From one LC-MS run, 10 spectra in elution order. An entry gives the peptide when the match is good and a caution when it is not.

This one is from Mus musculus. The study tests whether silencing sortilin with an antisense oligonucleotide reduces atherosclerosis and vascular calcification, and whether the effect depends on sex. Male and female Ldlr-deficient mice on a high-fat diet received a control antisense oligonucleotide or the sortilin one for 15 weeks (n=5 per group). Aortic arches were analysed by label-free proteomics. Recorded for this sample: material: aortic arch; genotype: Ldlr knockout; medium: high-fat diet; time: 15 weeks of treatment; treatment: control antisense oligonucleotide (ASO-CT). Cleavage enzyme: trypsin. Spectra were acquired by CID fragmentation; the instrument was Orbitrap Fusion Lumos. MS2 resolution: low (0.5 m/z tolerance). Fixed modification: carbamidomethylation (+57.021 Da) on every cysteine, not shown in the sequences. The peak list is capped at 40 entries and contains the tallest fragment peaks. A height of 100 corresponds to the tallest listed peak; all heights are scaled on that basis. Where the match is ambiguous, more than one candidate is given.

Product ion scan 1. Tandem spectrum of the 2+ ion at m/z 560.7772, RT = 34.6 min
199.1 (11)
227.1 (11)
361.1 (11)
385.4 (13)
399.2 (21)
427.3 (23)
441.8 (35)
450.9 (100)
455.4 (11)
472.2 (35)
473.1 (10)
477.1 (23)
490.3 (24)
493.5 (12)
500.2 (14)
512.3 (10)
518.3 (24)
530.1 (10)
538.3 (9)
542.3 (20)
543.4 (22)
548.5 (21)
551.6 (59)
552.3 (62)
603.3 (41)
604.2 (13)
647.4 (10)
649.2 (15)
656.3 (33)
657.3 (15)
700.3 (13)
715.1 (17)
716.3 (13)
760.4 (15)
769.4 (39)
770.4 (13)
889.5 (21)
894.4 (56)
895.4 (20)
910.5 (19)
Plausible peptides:
#1 YGPSLMPGGNK | 85%
Identified fragments:
y9(2+): 450.9
y5: 472.2
y5 iso1: 473.1
b5-H2O: 500.2
b5: 518.3
p-H2O(2+): 551.6
y6: 603.3
y6 iso1: 604.2
b6: 649.2

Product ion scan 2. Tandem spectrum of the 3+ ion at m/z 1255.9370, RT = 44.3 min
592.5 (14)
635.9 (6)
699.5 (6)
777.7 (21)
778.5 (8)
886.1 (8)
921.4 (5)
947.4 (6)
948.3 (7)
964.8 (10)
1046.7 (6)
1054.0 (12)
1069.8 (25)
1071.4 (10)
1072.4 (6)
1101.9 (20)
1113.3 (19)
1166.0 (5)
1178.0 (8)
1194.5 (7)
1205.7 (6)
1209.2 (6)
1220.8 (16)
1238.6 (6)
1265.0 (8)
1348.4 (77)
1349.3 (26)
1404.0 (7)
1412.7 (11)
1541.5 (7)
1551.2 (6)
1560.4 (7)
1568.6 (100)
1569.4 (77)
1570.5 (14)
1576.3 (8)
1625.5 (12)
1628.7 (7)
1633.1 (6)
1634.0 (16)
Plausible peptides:
#1 ANSTQEPSQQPASSGASPLSASEGPESPGSSRPSVAGLR | 90%
Identified fragments:
y12(2+): 592.5
y13(2+): 635.9
y7: 699.5
y16(2+): 777.7
y19(2+): 921.4
y20(2+): 964.8
y22(2+): 1069.8
b10: 1071.4
b10 iso1: 1072.4
y23(2+): 1113.3
y37(3+): 1194.5
y26(2+): 1220.8
y29(2+): 1348.4
b30(2+) or y30(2+): 1412.7
b16: 1541.5
y33(2+): 1568.6
b17: 1628.7
y34(2+): 1633.1

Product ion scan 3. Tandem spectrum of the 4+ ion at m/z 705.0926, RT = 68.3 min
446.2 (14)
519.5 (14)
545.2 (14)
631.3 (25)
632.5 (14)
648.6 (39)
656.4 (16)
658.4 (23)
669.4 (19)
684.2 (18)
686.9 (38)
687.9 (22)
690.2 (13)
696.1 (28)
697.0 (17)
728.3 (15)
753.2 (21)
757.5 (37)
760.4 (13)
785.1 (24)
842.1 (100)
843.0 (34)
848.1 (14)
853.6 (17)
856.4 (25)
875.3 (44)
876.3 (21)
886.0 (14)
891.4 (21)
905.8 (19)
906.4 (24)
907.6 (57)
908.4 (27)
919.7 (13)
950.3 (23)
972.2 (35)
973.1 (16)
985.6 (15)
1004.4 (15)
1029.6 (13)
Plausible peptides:
#1 LKEEIDLLNRDLDDMEDENEQLK | 90%
Identified fragments:
y5: 631.3
b16(3+): 648.6
b17(3+): 686.9
b6: 728.3
y6: 760.4
b14(2+): 842.1
y7 or y14(2+): 875.3
b15(2+): 907.6
b16(2+): 972.2
y8: 1004.4
b17(2+): 1029.6

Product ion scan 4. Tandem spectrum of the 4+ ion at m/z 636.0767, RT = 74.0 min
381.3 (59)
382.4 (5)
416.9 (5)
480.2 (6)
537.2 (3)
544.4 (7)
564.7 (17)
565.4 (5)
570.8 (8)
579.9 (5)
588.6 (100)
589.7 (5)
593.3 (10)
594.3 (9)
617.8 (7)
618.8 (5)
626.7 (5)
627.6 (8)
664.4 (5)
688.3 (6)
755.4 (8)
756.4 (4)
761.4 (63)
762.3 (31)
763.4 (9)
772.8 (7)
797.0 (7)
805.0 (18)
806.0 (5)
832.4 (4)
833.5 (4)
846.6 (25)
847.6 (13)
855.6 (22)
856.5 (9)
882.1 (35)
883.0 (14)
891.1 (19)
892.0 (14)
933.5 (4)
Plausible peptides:
#1 GDLSGHFEHVM[Oxidation]VALVTAPALFDAK | 90%
Identified fragments:
y7(2+): 381.3
y8(2+): 416.9
y4: 480.2
y5: 593.3
y6: 664.4
b14(2+): 755.4
y7: 761.4
y7 iso1: 762.3
b15(2+): 805.0
y8: 832.4
b16-H2O(2+): 846.6
b16(2+): 855.6
b17-H2O(2+): 882.1
b17(2+): 891.1
y9: 933.5

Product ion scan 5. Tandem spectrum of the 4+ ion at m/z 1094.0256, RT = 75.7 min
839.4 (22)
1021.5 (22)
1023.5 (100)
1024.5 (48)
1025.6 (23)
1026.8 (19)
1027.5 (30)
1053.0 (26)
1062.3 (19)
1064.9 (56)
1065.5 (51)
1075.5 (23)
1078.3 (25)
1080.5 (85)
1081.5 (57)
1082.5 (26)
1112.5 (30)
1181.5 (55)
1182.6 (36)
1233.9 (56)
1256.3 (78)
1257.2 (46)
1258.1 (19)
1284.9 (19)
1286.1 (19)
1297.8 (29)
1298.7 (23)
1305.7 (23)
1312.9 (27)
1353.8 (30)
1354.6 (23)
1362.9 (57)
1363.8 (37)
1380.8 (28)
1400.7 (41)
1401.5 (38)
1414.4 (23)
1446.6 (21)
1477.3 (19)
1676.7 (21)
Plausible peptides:
#1 VYQDM[Oxidation]NQPLSHYLVSSSHNTYLLEDQLTGPSSTEAYIR | 90%
Identified fragments:
y7: 839.4
y9: 1023.5
y9 iso1: 1024.5
b26(3+): 1027.5
b27(3+): 1064.9
y10: 1080.5
y10 iso1: 1081.5
y11: 1181.5
y11 iso1: 1182.6
b34(3+): 1284.9
b22(2+): 1297.8
b36(3+): 1362.9
b37(3+): 1400.7
a14: 1676.7

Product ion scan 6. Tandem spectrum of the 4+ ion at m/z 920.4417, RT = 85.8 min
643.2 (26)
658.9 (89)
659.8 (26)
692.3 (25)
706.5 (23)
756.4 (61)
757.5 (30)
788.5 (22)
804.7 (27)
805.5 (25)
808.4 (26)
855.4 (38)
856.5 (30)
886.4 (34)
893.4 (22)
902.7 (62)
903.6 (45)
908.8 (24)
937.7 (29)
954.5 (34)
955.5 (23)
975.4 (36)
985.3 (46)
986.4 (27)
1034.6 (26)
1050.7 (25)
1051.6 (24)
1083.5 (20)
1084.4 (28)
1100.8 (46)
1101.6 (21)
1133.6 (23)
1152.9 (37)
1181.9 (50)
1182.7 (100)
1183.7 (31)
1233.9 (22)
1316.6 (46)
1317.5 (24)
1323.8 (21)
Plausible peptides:
#1 NGEVLGWPENQWRPPLPDNYPEGIDLETDEAK | 90%
Identified fragments:
y12(2+): 658.9
y6: 692.3
b7: 756.4
b7 iso1: 757.5
b16(2+): 937.7
y25(3+): 975.4
b18-H2O(2+): 1034.6
b19(2+): 1100.8
b20(2+): 1181.9
y12: 1316.6
y12 iso1: 1317.5
b23(2+): 1323.8

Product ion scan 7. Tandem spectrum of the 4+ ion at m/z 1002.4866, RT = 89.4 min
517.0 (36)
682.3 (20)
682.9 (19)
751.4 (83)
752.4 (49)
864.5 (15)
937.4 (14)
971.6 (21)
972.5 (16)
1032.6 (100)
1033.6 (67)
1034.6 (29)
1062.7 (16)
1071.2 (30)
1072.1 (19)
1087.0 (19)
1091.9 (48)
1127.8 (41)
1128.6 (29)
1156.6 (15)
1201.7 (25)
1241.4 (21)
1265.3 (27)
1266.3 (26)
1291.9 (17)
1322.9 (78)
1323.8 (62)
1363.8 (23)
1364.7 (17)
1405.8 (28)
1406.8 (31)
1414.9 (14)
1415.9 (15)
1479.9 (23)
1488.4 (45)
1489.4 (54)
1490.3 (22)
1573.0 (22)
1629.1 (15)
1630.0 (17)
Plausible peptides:
#1 YLNQDYETLRNECLEAGALFQDPSFPALPSSLGYK | 90%
Identified fragments:
y10(2+): 517.0
y13(2+): 682.3
y7: 751.4
y7 iso1: 752.4
y8: 864.5
b15(2+): 971.6
y10: 1032.6
b18(2+) or y29(3+): 1071.2
b19(2+): 1127.8
b21(2+): 1265.3
b22(2+): 1322.9
y13: 1363.8
y13 iso1: 1364.7
b24-H2O(2+): 1405.8
b24(2+): 1414.9
b25(2+): 1488.4
b28(2+): 1629.1

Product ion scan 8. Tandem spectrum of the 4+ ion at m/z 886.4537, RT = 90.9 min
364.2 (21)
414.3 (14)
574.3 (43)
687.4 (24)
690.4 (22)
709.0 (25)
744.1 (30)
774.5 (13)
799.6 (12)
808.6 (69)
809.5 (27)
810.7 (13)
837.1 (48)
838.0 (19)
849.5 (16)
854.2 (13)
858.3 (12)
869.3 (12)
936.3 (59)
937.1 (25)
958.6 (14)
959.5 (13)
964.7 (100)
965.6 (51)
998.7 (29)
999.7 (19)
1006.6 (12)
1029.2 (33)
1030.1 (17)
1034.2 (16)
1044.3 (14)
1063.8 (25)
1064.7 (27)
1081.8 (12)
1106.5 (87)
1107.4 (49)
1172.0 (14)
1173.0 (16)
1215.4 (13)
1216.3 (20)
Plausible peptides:
#1 KLDDQSEDEALELEGPLIMPGSGTDVLYIGPLK | 90%
Identified fragments:
y4: 414.3
b6 or b12(2+): 687.4
y6: 690.4
y14(2+): 709.0
b13(2+): 744.1
y15(2+): 774.5
b14(2+): 808.6
b15(2+): 837.1
y18(2+): 936.3
y19(2+): 964.7
b18(2+): 998.7
y20(2+): 1029.2
b19(2+): 1063.8

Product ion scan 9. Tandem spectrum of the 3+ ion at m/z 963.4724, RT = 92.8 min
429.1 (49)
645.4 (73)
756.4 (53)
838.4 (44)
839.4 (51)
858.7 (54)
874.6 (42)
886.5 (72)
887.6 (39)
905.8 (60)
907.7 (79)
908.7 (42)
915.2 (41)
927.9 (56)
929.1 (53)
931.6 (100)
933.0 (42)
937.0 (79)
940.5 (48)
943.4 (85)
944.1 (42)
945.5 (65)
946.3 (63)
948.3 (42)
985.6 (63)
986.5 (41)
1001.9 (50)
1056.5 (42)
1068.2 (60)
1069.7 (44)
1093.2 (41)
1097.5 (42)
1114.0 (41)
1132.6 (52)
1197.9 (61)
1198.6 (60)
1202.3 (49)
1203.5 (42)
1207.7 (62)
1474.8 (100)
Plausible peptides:
#1 TTYFEIFTAGAGMGEVEVVIQDPTGQK | 60%
Identified fragments:
y6: 645.4
b16(2+): 838.4
y8: 886.5
y8 iso1: 887.6
y9: 985.6
y9 iso1: 986.5
b19(2+): 1001.9

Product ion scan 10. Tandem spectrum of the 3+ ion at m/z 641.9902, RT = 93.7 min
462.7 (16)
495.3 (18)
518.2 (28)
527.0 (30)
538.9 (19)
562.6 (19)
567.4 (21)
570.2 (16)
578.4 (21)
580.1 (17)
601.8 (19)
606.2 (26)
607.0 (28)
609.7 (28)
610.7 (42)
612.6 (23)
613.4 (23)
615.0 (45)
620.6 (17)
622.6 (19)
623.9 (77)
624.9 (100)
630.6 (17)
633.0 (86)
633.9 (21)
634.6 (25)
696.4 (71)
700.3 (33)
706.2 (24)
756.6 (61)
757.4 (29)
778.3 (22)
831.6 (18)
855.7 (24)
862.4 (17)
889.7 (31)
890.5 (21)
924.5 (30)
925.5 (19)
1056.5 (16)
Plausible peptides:
#1 LDGLDWTAQDIM[Oxidation]AFLAK | 90%
Identified fragments:
y8(2+): 462.7
y9(2+): 527.0
y10(2+): 562.6
b11(2+): 615.0
y6: 696.4
b6: 700.3
y12(2+): 706.2
b16(2+): 889.7
y8: 924.5
y8 iso1: 925.5